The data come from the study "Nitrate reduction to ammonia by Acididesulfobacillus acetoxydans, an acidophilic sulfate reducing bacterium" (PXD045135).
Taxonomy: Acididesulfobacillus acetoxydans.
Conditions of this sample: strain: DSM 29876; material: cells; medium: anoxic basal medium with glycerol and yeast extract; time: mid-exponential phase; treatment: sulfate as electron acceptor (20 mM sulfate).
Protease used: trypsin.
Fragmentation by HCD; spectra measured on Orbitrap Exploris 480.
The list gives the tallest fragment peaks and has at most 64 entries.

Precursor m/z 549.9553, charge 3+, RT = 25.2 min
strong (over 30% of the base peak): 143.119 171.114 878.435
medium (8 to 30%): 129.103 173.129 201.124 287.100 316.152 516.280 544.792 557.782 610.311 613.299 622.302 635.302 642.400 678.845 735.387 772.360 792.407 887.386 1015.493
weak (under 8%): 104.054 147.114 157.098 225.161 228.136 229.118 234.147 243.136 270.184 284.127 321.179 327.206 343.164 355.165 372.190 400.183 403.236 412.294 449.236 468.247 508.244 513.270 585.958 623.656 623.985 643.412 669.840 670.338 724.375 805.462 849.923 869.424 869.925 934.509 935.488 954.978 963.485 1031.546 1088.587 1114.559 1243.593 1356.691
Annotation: 104.054 (imm M) | 173.129 (a2) | 201.124 (b2) | 284.127 (int GPE) | 316.152 (b3) | 403.236 (y6^2) | 516.280 (y8^2) | 544.792 (y9^2) | 610.311 (y10^2) | 642.400 (y5) | 724.375 (y12^2) | 805.462 (y6) | 934.509 (y7) | 1031.546 (y8) | 1088.587 (y9)
Match: SLDLMGPEYPIKER 99%
Mods: none
Formula: C73H118N18O23S
Mass error: +6.2 ppm
Intensity explained: 24%
Bond coverage: 8 of 13
Organism: Acididesulfobacillus acetoxydans
Measured neutral mass: 1646.844 Da
Order taken from the database: S1-L2, P10-R14
Likely also present: GLVGLGDNLLEVKDHGEQSSK (4+), giving 147.114 (y1) | 171.114 (b2) | 234.147 (y2) | 270.184 (b3) | 321.179 (y3) | 327.206 (b4) | 449.236 (y4) | 635.302 (y6) | 772.360 (y7) | 887.386 (y8) | 1015.493 (y9) | 1114.559 (y10) | 1243.593 (y11) | 1356.691 (y12)